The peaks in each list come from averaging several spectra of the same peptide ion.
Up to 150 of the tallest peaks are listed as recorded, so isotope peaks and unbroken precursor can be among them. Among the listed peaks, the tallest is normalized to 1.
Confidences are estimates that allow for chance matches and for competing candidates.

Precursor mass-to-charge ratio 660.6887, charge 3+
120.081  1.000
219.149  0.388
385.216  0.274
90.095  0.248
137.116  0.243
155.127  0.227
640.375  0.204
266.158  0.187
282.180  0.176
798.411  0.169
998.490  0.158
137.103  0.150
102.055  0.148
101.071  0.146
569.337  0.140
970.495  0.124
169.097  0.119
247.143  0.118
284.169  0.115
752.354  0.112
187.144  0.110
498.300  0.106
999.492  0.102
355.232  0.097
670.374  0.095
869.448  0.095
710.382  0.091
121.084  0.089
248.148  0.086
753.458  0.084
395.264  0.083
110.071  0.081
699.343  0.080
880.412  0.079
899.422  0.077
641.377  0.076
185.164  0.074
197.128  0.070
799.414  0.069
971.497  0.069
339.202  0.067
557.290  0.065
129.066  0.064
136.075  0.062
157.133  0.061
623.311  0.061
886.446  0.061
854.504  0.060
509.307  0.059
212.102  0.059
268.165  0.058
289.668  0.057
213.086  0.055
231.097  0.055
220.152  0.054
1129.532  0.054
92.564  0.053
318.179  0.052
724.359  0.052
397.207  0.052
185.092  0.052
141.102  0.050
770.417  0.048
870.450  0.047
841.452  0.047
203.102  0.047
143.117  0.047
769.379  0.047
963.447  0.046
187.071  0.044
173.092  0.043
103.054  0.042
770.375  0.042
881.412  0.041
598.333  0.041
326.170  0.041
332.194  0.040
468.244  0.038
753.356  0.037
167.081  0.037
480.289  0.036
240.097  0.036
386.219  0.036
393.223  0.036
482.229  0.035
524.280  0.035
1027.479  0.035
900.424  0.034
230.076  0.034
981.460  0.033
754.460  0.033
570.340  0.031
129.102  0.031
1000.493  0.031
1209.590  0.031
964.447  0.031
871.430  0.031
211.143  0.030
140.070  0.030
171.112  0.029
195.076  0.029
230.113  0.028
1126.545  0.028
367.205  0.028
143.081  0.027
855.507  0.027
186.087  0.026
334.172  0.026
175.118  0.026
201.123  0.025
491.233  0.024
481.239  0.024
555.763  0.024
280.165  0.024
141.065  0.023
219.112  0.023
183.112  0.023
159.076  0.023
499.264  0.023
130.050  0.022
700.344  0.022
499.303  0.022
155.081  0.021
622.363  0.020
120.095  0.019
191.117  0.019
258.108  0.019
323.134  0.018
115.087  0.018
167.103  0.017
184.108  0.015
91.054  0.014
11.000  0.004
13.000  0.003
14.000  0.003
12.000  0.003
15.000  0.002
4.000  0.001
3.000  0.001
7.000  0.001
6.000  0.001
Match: VFANR[Label:13C(6)15N(4)]AEAEQTLAALTEK[Label:13C(6)15N(2)]
Est. probability: 99%
Alternatives: nothing close
Modified residues: a heavy SILAC label on R5 and a heavy SILAC label on K18 | Elemental formula: C73[13C]12H140N18[15N]6O29 | Theoretical neutral mass: 1979.0443 Da | Protein match: UPF0381 protein YfcZ (yfcZ, P0AD33) | Location: 33-50 | Protein's organism: Escherichia coli | Order not fixed by the main ion series: V1-F2, N4-R5, A6-E7
Fragment assignments: 101.071 imm. Q, 102.055 imm. E, 115.087 AA-CO internal, 120.081 imm. F, 121.084 imm. F+i, 137.116 y1-H2O, 143.081 AA internal, 155.127 y1, 184.108 y3-H2O²⁺, 186.087 AN internal, 191.117 FA-CO internal, 203.102 TE-CO internal, 212.102 QT-H2O internal, 213.086 TE-H2O internal, 219.112 FA internal, 219.149 a2, 220.152 a2+i, 230.113 QT internal, 231.097 TE internal, 240.097 EQ-H2O internal, 247.143 b2, 258.108 EQ internal, 266.158 y2-H2O, 284.169 y2, 318.179 b3, 367.205 y3-H2O, 385.216 y3, 386.219 y3+i, 480.289 y4-H2O, 481.239 NR[Label:13C(6)15N(4)]AE internal, 491.233 b9-NH3²⁺, 498.300 y4, 499.264 FANR[Label:13C(6)15N(4)] internal, 499.303 y4+i, 569.337 y5, 570.340 a5, 598.333 b5, 622.363 y6-H2O, 640.375 y6, 641.377 y6+i, 753.458 y7, 754.460 y7+i, 770.417 a7, 798.411 b7, 799.414 b7+i, 841.452 a8, 854.504 y8, 855.507 y8+i, 869.448 b8, 870.450 b8+i, 970.495 a9, 971.497 a9+i, 981.460 b9-NH3, 998.490 b9, 999.492 b9+i, 1000.493 b9+2i, 1126.545 b10, 1209.590 b11-H2O

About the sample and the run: The sample under study is from Escherichia coli. The experiment used HCD for fragmentation.